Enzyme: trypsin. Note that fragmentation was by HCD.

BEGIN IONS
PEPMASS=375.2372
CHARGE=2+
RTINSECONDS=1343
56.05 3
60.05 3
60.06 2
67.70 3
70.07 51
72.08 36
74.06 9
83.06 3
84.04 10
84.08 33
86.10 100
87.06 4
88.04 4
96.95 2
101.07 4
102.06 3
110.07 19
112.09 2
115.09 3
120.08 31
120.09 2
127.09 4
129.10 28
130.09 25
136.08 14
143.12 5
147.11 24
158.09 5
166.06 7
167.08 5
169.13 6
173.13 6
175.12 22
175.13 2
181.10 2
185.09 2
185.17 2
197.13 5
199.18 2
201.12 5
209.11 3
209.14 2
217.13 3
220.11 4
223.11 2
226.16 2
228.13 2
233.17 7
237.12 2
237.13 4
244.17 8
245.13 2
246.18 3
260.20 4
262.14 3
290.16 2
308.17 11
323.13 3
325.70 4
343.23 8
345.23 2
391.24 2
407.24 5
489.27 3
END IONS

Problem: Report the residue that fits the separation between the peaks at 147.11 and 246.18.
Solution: Gap: 99.07 | Match: valine (V) | Residue mass: 99.07

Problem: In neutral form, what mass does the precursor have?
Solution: Applying (m/z − 1.00728) × 2 yields 748.460 Da.

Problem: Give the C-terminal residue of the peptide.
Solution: Lysine, i.e. K.

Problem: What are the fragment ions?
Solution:
y(1)	147.11
y(2)	246.18
y(3)	343.23
y(6)++	325.70
b(2)	237.13
b(3)	308.17
b(4)	407.24
y(1)-H2O	129.10
y(1)-NH3	130.09
b(3)-H2O	290.16
a(2)	209.14
P immonium	70.07
V immonium	72.08
K-NH3 immonium	84.08
H immonium	110.07

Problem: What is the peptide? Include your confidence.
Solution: VHAVPVK
Probability: 0.98

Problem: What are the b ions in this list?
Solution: b2, b3 and b4.

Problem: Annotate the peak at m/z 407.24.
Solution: Assignment for m/z 407.24: b(4), i.e. the first 4 residues (VHAV), charge 1+.

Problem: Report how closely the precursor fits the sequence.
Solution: The calculated m/z comes out at 375.2371, for an error of +0.4 ppm.

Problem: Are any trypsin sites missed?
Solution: None.